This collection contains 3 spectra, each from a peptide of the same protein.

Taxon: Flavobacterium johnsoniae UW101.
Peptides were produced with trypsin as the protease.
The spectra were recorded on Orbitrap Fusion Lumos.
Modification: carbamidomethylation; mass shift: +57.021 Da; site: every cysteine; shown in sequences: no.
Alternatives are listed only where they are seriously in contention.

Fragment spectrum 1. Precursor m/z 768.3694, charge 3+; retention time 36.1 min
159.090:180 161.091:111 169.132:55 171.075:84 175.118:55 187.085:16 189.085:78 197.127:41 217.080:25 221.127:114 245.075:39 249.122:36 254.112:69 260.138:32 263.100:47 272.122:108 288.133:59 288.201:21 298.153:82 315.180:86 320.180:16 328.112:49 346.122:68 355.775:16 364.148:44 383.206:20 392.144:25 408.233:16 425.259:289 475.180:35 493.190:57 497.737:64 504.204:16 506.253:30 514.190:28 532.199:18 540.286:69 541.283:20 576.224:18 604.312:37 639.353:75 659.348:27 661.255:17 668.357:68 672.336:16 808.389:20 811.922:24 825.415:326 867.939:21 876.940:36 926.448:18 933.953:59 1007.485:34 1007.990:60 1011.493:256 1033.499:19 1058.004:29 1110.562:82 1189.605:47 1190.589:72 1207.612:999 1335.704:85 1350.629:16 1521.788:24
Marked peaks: 159.090 is imm W, 161.091 is a2, 169.132 is int PV-CO, 171.075 is b2-H2O, 175.118 is y1, 189.085 is b2, 197.127 is int PV, 217.080 is int DE-CO, 221.127 is int TF-CO, 245.075 is int DE, 249.122 is int TF, 260.138 is int TW-CO, 263.100 is int FD, 272.122 is b3-H2O, 288.133 is int TW, 288.201 is y2, 315.180 is int WK, 320.180 is y5^2, 328.112 is int DET-H2O, 346.122 is int DET, 364.148 is int TFD, 383.206 is int PVW, 392.144 is int FDE, 408.233 is y3-NH3, 425.259 is y3, 493.190 is int TFDE, 497.737 is y8-NH3^2, 506.253 is y8^2, 532.199 is int DETW, 540.286 is y4, 604.312 is y10^2, 639.353 is y5, 659.348 is y11-H2O^2, 668.357 is y11^2, 808.389 is y7-NH3, 811.922 is y13^2, 825.415 is y7, 933.953 is y15^2, 1007.485 is y16^2, 1007.990 is y16^2 M+1, 1011.493 is y8, 1058.004 is y17^2, 1110.562 is y9, 1189.605 is y10-H2O, 1190.589 is y10-NH3, 1207.612 is y10, 1335.704 is y11, 1521.788 is y12
Candidate: TSTFDETWKPVWGEVDHIR
Conf.: high, 99%

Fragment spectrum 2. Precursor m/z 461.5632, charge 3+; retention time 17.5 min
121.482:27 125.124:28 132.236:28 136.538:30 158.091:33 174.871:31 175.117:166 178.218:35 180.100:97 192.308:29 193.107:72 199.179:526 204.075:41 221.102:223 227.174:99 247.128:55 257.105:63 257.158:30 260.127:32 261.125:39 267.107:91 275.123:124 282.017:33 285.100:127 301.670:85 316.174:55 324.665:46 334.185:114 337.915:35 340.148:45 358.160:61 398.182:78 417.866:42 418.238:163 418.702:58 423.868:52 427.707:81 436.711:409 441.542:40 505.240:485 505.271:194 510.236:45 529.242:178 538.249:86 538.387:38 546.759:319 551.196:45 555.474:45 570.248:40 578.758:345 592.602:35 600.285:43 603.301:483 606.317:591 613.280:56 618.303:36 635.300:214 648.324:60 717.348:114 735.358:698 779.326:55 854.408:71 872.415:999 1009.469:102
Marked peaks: 158.091 is y1-NH3, 175.117 is y1, 199.179 is a2, 227.174 is b2, 247.128 is int HH-CO, 257.105 is int M(ox)H-CO, 257.158 is y2-NH3, 261.125 is int IM(ox), 267.107 is int HE, 275.123 is int HH, 285.100 is int M(ox)H, 324.665 is b5^2, 398.182 is int IM(ox)H, 418.238 is y4, 423.868 is y11^3, 427.707 is y8-H2O^2, 436.711 is y8^2, 505.240 is y9^2, 505.271 is y5, 546.759 is y10-CH4SO^2, 551.196 is int M(ox)HHE, 570.248 is y10-NH3^2, 578.758 is y10^2, 603.301 is y11-CH4SO^2, 606.317 is y6, 635.300 is y11^2, 648.324 is b5, 717.348 is y7-H2O, 735.358 is y7, 854.408 is y8-H2O, 872.415 is y8, 1009.469 is y9
Candidate: IIM(ox)HHETSGSVR
Conf.: high, 99%

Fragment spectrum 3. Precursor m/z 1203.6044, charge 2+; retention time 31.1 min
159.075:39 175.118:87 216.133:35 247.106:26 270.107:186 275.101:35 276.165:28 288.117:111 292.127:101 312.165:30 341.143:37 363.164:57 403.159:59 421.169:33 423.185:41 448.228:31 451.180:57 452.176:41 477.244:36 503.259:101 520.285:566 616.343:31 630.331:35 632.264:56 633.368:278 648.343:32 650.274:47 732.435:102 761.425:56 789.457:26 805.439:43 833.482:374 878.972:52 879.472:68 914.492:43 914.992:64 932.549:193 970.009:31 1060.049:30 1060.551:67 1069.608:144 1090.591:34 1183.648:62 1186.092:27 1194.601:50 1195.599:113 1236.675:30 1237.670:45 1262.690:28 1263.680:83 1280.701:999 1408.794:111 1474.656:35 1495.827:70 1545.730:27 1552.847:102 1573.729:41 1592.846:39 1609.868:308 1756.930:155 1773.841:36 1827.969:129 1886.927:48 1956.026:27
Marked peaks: 159.075 is b2, 175.118 is y1, 216.133 is int SK, 270.107 is b3-H2O, 276.165 is y2, 288.117 is b3, 292.127 is int YQ, 363.164 is int YQA, 403.159 is int EYQ-H2O, 421.169 is int EYQ, 423.185 is a4, 448.228 is int PNHV, 451.180 is b4, 503.259 is y4-NH3, 520.285 is y4, 616.343 is y5-NH3, 632.264 is b6-H2O, 633.368 is y5, 648.343 is int PNHVTV, 650.274 is b6, 732.435 is y6, 805.439 is y15^2, 833.482 is y7, 878.972 is y16^2, 879.472 is y16^2 M+1, 914.492 is y17^2, 914.992 is y17^2 M+1, 932.549 is y8, 970.009 is y18-NH3^2, 1060.049 is y19^2, 1060.551 is y19^2 M+1, 1069.608 is y9, 1183.648 is y10, 1194.601 is precursor-H2O^2, 1262.690 is y11-H2O, 1263.680 is y11-NH3, 1280.701 is y11, 1408.794 is y12, 1474.656 is b14, 1495.827 is y13, 1545.730 is a15, 1552.847 is y14, 1573.729 is b15, 1592.846 is y15-NH3, 1609.868 is y15, 1756.930 is y16, 1773.841 is b17, 1827.969 is y17, 1886.927 is b18, 1956.026 is y18
Candidate: GTEYQAFGGSKPNHVTVLPFTR
Conf.: high, 99%

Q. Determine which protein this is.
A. Candidate alpha-glucosidase Glycoside hydrolase family 97 (Fjoh_1400, A5FK37).

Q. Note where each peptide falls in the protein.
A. TSTFDETWKPVWGEVDHIR (81-99), IIMHHETSGSVR (411-422), GTEYQAFGGSKPNHVTVLPFTR (507-528).

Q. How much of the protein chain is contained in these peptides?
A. Out of 704 residues, 53; that is 8%.